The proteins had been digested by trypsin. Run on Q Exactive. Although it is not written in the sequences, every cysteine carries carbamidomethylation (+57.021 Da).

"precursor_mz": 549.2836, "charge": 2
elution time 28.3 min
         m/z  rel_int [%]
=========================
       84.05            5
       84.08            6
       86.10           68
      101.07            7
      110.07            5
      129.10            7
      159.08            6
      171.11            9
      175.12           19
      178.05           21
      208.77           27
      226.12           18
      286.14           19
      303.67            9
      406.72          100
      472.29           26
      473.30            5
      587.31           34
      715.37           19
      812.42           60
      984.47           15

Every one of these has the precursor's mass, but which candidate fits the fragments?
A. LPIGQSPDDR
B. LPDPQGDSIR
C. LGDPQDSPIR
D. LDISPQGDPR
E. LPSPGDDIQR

C
Count the b and y ions that match: 2 for A, 2 for B, 9 for C, 2 for D and 2 for E.

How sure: secure
Matched peaks:
m/z 175.12: y1
m/z 472.29: y4
m/z 587.31: y5
m/z 715.37: y6
m/z 812.42: y7
m/z 406.72: y7^2
m/z 984.47: y9
m/z 171.11: b2
m/z 286.14: b3
m/z 226.12: int PQ
m/z 84.05: Q-NH3 immonium
m/z 86.10: L/I immonium
m/z 101.07: Q immonium